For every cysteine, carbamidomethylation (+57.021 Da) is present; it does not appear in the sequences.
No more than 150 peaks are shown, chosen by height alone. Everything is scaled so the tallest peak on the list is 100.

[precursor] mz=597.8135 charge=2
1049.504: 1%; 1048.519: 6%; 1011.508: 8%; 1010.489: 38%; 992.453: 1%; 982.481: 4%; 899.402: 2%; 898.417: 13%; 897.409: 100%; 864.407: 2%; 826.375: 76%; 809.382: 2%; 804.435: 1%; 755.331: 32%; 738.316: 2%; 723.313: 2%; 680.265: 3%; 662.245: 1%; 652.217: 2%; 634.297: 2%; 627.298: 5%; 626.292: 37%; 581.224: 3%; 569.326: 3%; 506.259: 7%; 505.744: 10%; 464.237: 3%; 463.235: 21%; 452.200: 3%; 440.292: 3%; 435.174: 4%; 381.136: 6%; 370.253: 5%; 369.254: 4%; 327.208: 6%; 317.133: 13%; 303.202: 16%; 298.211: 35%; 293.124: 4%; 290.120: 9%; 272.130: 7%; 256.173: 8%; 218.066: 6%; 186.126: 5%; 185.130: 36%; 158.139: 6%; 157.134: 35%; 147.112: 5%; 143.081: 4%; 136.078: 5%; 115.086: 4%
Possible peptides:
1) ALIAAEYCGVK, probability 0.99
Elemental formula: C53H87N13O16S; Calculated mass: 1193.6114 Da; Mass error: +0.8 ppm; Explained intensity: 81%; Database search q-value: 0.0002; Neutral mass: 1193.612 Da
What each peak is: 147.112: y1 +K, 303.202: y3 +GV, 463.235: y4 +C, 626.292: y5 +Y, 755.331: y6 +E, 826.375: y7 +A, 897.409: y8 +A, 1010.489: y9 +I, 505.744: y9²⁺, 185.130: b2 +AL, 298.211: b3 +I, 369.254: b4 +A, 440.292: b5 +A, 569.326: b6 +E, 1048.519: b10, 738.316: y6-NH3, 157.134: a2, 115.086: int AA-CO, 143.081: int AA, 136.078: imm Y, 158.139: a2 iso1, 464.237: y4 iso1, 627.298: y5 iso1, 898.417: y8 iso1

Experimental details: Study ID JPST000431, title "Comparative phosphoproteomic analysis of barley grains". Sample conditions: organism: Hordeum vulgare; material: seed embryo; extract: phosphopeptide enrichment (HAMMOC). Digestion protease: trypsin. Source instrument: TripleTOF 5600.